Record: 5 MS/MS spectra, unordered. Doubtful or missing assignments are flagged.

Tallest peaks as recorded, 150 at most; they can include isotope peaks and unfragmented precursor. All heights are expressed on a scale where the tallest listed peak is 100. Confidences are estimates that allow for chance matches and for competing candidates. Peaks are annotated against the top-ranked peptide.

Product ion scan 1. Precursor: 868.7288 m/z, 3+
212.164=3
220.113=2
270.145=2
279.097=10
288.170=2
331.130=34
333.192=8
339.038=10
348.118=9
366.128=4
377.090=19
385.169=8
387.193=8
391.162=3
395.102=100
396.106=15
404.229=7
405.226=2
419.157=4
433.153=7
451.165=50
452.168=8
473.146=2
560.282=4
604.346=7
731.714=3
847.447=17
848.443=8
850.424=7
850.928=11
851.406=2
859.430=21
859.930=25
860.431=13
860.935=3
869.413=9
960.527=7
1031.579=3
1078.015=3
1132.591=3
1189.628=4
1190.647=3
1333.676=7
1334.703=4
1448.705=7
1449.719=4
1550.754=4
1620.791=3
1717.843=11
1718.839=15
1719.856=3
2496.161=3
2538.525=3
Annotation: nothing assigned
Peptide candidates: no reliable match

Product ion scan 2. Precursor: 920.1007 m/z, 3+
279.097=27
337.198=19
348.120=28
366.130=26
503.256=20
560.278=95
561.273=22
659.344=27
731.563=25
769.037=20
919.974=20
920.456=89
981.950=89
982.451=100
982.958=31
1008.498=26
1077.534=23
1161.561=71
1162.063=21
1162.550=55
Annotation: nothing assigned
Peptide candidates: not identified

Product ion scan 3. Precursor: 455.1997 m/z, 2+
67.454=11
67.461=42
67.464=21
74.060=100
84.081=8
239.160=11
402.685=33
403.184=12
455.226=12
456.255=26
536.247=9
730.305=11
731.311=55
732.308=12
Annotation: 536.247: y5, 84.081: imm K-NH3
Peptide candidates:
* MNQC[Carbamidomethyl]AASK (60%)

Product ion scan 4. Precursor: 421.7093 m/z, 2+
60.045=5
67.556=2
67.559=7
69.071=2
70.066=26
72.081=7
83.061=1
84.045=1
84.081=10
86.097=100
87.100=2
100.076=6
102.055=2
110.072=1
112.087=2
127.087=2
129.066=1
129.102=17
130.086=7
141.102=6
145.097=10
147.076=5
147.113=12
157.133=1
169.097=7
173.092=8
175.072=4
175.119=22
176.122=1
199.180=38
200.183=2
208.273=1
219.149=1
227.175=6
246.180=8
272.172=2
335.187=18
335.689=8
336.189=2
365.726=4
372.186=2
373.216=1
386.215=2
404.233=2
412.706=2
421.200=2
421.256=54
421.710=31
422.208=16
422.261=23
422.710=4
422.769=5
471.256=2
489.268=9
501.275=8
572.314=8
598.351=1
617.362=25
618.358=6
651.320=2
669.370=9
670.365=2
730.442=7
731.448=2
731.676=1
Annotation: nothing assigned
Peptide candidates: not identified

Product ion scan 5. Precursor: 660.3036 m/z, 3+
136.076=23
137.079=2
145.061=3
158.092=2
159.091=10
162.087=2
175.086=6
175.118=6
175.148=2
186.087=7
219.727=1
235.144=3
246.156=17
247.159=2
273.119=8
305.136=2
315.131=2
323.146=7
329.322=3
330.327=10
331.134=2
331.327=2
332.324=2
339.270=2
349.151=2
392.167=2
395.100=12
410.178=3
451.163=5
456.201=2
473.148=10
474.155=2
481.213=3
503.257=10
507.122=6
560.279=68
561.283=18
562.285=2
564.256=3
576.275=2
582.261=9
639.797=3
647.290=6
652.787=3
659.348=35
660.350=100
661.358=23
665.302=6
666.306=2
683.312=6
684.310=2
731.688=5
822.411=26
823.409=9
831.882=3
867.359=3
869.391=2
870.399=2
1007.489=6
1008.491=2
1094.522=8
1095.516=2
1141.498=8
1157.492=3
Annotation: nothing assigned
Peptide candidates: unknown

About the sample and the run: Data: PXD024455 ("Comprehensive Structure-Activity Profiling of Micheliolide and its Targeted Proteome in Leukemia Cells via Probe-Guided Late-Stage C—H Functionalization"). The sample was prepared from Homo sapiens. The sample: strain: M9-ENL1; material: cell lysate; extract: neutravidin pull-down with biotinylated micheliolide probe. Proteolysis was carried out with trypsin. Instrument = Q Exactive Plus; fragmentation = HCD.